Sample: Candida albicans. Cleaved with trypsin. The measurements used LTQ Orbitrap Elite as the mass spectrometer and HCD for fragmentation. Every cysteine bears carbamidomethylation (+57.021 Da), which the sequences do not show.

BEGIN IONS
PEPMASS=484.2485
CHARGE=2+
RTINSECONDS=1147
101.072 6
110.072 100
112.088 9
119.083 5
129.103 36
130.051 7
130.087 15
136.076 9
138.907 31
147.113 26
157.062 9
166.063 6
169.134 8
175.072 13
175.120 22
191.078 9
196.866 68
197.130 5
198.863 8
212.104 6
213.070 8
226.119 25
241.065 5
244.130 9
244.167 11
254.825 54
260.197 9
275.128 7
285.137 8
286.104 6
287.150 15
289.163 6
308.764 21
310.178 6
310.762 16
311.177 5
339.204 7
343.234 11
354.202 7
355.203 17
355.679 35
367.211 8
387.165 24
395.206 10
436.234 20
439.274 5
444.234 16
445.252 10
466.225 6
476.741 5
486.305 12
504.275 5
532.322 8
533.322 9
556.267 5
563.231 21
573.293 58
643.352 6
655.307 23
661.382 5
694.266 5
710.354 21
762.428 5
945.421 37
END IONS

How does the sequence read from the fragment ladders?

Precursor at m/z 484.2485 and 2+, hence neutral mass 966.482 Da.

y series, reading in from the C-terminus, initial value water plus a proton (19.018):
y1 175.120: +156.102 = R
y2 289.163: +114.043 = N
y3 436.234: +147.071 = F
y4 573.293: +137.059 = H
y5 710.354: +137.061 = H
What remains between the final y ion and the whole peptide (MH+)? 257.14 = a mass that would fit A + W, or E + K, or R + T

Reading, N- to C-terminus: <gap 257.14>HHFNR (unresolved stretches are given as masses).

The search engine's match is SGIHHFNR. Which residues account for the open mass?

SGI weighs 257.138, for the gap of 257.14.
Whole peptide: calculated 966.478 Da, measured 966.482.

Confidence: firm
Interpreted peaks: 110.072 = Imm-H, 112.088 = Imm-R-NH3, 175.120 = y1, 287.150 = y4²⁺, 289.163 = y2, 355.679 = y5²⁺, 367.211 = a4, 395.206 = b4, 436.234 = y3, 556.267 = y4-NH3, 573.293 = y4, 710.354 = y5